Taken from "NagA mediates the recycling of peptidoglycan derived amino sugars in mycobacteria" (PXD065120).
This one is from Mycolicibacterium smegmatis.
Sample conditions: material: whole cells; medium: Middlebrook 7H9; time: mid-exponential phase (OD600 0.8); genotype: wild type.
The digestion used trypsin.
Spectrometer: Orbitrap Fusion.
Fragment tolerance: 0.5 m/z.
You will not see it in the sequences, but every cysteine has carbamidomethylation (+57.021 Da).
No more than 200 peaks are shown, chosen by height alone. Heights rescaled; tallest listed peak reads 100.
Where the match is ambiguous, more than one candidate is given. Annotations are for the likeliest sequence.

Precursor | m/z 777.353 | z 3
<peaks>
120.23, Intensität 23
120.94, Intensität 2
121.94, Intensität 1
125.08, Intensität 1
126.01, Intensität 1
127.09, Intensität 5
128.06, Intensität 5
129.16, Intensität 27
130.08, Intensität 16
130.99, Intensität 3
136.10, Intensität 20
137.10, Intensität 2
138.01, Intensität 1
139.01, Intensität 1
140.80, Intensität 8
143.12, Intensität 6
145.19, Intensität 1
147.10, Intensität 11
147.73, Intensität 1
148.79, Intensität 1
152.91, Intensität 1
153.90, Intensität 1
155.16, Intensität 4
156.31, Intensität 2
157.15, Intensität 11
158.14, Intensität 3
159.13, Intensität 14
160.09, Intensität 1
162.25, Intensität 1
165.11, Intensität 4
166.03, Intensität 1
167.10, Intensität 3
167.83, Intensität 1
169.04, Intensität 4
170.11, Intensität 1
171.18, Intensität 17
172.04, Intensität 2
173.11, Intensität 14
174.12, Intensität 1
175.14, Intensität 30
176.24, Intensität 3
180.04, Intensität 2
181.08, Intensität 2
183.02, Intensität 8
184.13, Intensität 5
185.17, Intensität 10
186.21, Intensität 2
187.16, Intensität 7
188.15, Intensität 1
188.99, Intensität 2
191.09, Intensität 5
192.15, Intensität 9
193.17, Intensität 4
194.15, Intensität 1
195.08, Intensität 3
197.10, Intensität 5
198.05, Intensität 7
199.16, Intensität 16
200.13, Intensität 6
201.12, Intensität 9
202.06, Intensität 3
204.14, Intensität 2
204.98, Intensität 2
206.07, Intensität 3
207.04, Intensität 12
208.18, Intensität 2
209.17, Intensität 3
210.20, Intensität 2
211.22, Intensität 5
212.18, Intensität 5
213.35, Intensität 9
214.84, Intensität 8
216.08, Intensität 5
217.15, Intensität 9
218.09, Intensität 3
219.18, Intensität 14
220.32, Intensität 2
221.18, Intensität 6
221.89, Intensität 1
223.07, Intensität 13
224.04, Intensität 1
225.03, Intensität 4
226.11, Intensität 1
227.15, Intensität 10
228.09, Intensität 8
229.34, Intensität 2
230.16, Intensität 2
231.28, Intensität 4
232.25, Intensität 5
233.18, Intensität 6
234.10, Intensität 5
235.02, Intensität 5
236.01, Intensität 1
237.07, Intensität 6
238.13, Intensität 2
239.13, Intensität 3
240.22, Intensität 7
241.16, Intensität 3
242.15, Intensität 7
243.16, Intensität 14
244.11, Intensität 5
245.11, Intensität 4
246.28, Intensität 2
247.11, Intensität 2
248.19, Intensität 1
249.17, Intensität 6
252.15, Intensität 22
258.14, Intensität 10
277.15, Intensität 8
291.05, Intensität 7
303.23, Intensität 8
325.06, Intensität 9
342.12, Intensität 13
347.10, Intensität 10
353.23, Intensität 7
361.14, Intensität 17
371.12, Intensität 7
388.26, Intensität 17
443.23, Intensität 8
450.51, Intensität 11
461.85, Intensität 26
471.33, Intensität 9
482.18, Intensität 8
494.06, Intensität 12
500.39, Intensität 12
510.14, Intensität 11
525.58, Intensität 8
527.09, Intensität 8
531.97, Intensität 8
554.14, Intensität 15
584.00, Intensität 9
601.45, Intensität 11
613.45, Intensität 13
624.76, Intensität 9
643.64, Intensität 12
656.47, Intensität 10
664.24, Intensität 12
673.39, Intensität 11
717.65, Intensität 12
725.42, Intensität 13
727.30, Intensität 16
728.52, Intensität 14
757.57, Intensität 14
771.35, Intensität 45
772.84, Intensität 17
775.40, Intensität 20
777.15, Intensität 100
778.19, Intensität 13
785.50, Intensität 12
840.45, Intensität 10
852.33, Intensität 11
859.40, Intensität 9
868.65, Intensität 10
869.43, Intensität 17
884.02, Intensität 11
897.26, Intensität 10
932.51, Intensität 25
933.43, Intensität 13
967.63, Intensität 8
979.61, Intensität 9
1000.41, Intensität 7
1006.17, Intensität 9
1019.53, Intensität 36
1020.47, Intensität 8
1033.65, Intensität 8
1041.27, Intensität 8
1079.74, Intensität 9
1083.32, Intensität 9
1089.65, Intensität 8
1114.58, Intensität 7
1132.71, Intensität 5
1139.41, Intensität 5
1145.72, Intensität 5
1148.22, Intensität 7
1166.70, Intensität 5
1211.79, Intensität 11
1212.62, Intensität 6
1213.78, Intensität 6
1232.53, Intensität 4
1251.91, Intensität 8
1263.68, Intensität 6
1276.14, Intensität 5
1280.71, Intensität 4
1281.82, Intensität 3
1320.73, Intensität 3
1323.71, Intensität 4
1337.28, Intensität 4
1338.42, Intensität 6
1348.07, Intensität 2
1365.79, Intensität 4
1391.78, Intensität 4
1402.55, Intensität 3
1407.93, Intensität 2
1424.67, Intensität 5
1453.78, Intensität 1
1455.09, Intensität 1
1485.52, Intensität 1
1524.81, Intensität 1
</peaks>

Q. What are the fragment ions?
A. y1 +R (175.14); y2 +K (303.23); y4 +YF (613.45); y6 +GD (785.50); y7 +F (932.51); y8 +S (1019.53); y9 +F (1166.70); y9^2 (584.00); y10 +N (1280.71); b2 +HN (252.15); b3 +T (353.23); b6^2 +FFQ (388.26); b7^2 +M[Oxidation] (461.85); b11^2 (656.47); b15^2 (859.40); y1-18 (157.15); precursor-18^3 (771.35); immonium F (120.23); immonium Y (136.10); y7 isotope (933.43); y8 isotope (1020.47); y10 isotope (1281.82)

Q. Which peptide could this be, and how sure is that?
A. {"HNTFFQM[Oxidation]AGNFSFGDYFKR": "99%"}

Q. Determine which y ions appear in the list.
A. y1, y2, y4, y6, y7, y8, y9 and y10.

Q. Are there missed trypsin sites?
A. Cleavage was missed after K18, for a total of 1.

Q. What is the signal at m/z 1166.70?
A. Peak at m/z 1166.70, assigned y9: the last 9 residues (FSFGDYFKR), charge 1+.

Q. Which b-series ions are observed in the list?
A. b2, b3, b6, b7, b11 and b15.